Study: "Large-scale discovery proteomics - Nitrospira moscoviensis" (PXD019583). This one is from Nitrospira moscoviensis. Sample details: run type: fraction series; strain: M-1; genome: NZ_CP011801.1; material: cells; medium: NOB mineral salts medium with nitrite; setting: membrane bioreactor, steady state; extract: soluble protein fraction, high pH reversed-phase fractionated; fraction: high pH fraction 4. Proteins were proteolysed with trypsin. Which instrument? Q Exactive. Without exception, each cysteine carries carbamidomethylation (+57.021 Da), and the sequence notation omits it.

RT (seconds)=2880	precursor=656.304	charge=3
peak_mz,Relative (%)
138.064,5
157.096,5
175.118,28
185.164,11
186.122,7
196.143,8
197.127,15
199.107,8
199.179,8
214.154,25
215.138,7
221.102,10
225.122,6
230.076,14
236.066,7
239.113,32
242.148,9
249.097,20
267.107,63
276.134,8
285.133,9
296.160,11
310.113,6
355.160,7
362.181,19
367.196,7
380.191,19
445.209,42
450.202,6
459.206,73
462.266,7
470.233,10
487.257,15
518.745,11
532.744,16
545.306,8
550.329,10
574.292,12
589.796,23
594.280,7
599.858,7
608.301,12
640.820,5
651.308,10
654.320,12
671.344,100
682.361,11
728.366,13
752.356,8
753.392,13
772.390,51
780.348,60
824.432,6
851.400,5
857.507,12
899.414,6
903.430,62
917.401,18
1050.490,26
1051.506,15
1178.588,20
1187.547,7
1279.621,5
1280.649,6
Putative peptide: HELIDGDHFMTPSPNTR, probability 99%
Matched intensity: 63%
Protein: Putative restriction endonuclease domain-containing protein (NITMOv2_3269, A0A0K2GFC9)
Position in protein: 23-39
Species: Nitrospira moscoviensis
Observed mass: 1965.890 Da
Residues the ladder does not order: H1-E2, I4-D5, G6-D7, P14-T16
Fragment ions:
  175.12 y1
  199.11 int(TP)
  239.11 a2
  249.10 b2-18
  267.11 b2
  285.13 int(HF)
  310.11 int(GDH)
  362.18 b3-18
  380.19 b3
  450.20 b8-18(2+)
  459.21 b8(2+)
  470.23 y4-17
  487.26 y4
  532.74 b9(2+)
  574.29 y5
  594.28 y10(2+)
  608.30 b5
  654.32 y6-17
  671.34 y6
  752.36 a7
  772.39 y7
  780.35 b7
  903.43 y8
  917.40 b8
  1050.49 y9
  1187.55 y10
Looks chimeric with: QIAAM[Oxidation]GVTPEQAAHEIQR [z=3] - b2 242.15, y5 682.36, y6 753.39, y7 824.43, y10 1178.59